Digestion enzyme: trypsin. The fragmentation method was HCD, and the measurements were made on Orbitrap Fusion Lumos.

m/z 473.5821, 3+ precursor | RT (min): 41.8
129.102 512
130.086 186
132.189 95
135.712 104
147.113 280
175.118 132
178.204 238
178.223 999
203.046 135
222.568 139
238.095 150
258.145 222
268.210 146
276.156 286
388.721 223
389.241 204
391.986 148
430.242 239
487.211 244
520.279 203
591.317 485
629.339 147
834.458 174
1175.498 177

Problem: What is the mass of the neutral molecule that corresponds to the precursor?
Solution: 1417.724 Da. Working: subtract the proton mass 1.00728 from the m/z, then multiply by 3.

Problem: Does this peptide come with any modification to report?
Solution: Yes, the peptide has a diglycine remnant of ubiquitin on K6.

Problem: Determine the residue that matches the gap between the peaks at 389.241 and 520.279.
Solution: The peaks are 131.038 apart, matching methionine (M) with residue mass 131.040.

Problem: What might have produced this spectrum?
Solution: NKDEVK(+114.04)AMIEK (95%)

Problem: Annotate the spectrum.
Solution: y1-H2O at 129.102; y1-NH3 at 130.086; y1 at 147.113; y2-H2O at 258.145; y2 at 276.156; y3 at 389.241; b4 at 487.211; y4 at 520.279; y5 at 591.317

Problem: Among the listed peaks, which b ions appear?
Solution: b4.